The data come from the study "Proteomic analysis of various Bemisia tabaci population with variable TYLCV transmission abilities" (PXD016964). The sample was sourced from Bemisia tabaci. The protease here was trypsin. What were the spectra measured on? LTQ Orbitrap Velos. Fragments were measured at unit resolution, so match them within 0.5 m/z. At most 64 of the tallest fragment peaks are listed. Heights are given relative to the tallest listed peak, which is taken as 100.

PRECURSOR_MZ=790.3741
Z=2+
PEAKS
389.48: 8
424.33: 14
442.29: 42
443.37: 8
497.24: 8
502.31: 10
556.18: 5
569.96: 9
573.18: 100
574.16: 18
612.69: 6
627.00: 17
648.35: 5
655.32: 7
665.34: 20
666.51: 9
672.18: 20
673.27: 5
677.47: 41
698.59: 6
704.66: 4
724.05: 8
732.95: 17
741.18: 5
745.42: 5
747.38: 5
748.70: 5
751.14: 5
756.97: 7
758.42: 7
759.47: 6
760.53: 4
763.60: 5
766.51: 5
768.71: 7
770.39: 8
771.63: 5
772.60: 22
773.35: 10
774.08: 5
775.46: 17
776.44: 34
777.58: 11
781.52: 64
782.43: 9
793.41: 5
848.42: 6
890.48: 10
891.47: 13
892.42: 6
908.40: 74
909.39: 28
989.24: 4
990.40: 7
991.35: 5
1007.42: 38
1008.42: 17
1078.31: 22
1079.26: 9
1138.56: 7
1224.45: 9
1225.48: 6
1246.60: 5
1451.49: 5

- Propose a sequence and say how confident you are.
  [-17.0265]-QDTNMVDQYLNKK
Certainty: very strong

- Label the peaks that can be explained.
  b(4) 442.29, b(4) isotope 443.37, y(4) 502.31, b(5)-NH3 556.18, y(9) 2+ 569.96, b(5) 573.18, b(5) isotope 574.16, y(10) 2+ 627.00, y(5)-NH3 648.35, b(6)-NH3 655.32, y(5) 665.34, y(5) isotope 666.51, b(6) 672.18, b(6) isotope 673.27, y(11) 2+ 677.47, prec-H2O 2+ 781.52, y(6) 793.41, y(7)-H2O 890.48, y(7)-NH3 891.47, y(7)-NH3 isotope 892.42, y(7) 908.40, y(7) isotope 909.39, y(8)-NH3 990.40, y(8)-NH3 isotope 991.35, y(8) 1007.42, y(8) isotope 1008.42, b(9) 1078.31, b(9) isotope 1079.26, y(9) 1138.56

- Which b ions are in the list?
  b4, b5, b6 and b9.

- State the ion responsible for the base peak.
  The ion b(5) accounts for m/z 573.18: the first 5 residues (QDTNM), charge 1+.